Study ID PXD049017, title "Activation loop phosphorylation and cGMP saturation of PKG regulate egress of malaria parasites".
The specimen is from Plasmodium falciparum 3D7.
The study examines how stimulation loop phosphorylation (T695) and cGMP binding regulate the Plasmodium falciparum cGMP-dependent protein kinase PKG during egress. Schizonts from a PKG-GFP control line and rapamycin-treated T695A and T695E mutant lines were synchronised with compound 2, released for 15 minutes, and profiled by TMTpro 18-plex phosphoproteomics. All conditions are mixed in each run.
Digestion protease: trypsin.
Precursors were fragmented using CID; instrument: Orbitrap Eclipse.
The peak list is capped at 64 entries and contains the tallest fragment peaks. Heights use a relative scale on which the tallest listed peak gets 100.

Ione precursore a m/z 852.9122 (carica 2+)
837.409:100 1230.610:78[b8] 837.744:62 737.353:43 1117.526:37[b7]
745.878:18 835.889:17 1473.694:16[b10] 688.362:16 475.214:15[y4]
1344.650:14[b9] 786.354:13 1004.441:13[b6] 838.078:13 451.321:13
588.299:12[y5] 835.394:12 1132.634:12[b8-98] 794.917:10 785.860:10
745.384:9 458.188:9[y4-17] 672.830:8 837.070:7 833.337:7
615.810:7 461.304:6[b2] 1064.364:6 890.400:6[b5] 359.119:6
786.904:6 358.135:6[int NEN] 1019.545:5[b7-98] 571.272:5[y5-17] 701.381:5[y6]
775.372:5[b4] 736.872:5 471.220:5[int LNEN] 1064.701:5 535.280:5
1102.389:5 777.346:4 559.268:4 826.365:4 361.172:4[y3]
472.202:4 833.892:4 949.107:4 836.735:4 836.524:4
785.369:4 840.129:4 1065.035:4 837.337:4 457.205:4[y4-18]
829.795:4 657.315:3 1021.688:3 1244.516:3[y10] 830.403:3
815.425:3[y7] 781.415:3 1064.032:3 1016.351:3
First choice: [TMTpro]-GVS[Phospho]FDNLLNENV
ID confidence: 99%
Chemical formula: C65[13C]7H115N16[15N]2O27P | Error: +0.4 ppm | Share of listed intensity explained: 36% | Taxon: Plasmodium falciparum | Precursor neutral mass: 1703.810 Da